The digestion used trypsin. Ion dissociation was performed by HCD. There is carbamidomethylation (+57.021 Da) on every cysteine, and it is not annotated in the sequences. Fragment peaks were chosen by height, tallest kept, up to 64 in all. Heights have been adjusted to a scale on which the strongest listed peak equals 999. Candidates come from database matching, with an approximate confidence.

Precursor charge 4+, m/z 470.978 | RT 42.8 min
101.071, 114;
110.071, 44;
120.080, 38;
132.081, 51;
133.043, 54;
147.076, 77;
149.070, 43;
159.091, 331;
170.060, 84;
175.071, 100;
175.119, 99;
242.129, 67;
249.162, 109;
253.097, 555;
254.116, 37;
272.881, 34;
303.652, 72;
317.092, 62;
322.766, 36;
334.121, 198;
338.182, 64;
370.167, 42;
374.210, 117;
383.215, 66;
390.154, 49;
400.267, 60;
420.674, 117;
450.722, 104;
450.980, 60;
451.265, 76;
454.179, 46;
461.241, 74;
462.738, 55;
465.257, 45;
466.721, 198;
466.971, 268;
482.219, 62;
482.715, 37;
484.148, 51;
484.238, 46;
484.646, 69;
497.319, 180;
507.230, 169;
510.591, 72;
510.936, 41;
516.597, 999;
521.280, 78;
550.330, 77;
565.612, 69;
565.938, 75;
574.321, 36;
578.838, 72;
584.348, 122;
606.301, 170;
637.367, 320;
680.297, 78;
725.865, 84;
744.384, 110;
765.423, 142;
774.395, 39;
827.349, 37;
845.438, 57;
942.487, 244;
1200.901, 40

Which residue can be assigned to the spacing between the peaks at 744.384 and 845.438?
A residue mass of 101.048, that of threonine (T), matches the observed gap of 101.054.

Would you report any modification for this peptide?
Yes, this peptide carries oxidation on M2.

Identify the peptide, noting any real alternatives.
WM[Oxidation]PGSQHVPTCSPPKR - 99%

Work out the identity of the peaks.
175.12 = y1 | 400.27 = y3 | 497.32 = y4 | 249.16 = y4^2 | 584.35 = y5 | 744.38 = y6 | 845.44 = y7 | 942.49 = y8 | 521.28 = y9^2 | 725.87 = y13^2 | 484.24 = y13^3 | 774.40 = y14^2 | 516.60 = y14^3 | 565.61 = y15^3 | 334.12 = b2 | 420.67 = b7^2 | 462.74 = y8-H2O^2 | 466.72 = precursor-NH3^4 | 507.23 = PGSQH internal | 606.30 = PGSQHV internal | 101.07 = Imm-Q | 110.07 = Imm-H | 133.04 = Imm-C(cam) | 159.09 = Imm-W | 466.97 = precursor-NH3^4 13C

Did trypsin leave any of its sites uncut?
The enzyme failed to cut after K15, giving a count of 1.

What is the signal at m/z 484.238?
m/z 484.238 is identified as y13^3, representing the last 13 residues (GSQHVPTCSPPKR), charge 3+.

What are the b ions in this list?
b2 and b7.

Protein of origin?
Lipid transferase CIDEA (CIDEA, O60543), residues 108 to 123.